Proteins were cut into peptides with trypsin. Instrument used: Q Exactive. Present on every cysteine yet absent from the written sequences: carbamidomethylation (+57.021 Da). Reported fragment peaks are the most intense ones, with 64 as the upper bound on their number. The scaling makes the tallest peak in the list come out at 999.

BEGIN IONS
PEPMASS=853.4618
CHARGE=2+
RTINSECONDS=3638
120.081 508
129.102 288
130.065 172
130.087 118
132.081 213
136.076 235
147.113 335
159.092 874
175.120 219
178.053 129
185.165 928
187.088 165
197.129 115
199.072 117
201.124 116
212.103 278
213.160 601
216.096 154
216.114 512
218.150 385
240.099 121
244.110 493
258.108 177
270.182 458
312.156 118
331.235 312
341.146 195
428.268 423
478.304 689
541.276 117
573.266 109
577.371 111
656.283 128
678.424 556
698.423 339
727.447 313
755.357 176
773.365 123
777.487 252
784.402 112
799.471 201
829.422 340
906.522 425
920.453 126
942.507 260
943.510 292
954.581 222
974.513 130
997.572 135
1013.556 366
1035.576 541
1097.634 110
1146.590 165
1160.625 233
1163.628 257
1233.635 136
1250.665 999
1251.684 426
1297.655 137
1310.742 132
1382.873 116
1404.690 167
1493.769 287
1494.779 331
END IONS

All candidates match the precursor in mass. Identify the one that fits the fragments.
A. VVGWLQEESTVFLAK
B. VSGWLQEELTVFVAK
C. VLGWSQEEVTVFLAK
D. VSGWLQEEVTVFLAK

Selected: C, VLGWSQEEVTVFLAK. b and y ions matched: 6 for A, 6 for B, 14 for C and 10 for D.

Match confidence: 99%
Fragment annotation: 120.081 = imm. F | 129.102 = y1-H2O | 130.087 = y1-NH3 | 147.113 = y1 | 159.092 = imm. W | 185.165 = a2 | 201.124 = y2-NH3 | 213.160 = b2 | 216.096 = internal SQ | 216.114 = internal GW-CO | 218.150 = y2 | 240.099 = internal QE-H2O | 244.110 = internal GW | 258.108 = internal QE | 270.182 = b3 | 331.235 = y3 | 478.304 = y4 | 577.371 = y5 | 678.424 = y6 | 777.487 = y7 | 906.522 = y8 | 1035.576 = y9 | 1163.628 = y10 | 1233.635 = y11-NH3 | 1250.665 = y11 | 1493.769 = y13 | 1494.779 = y13 iso1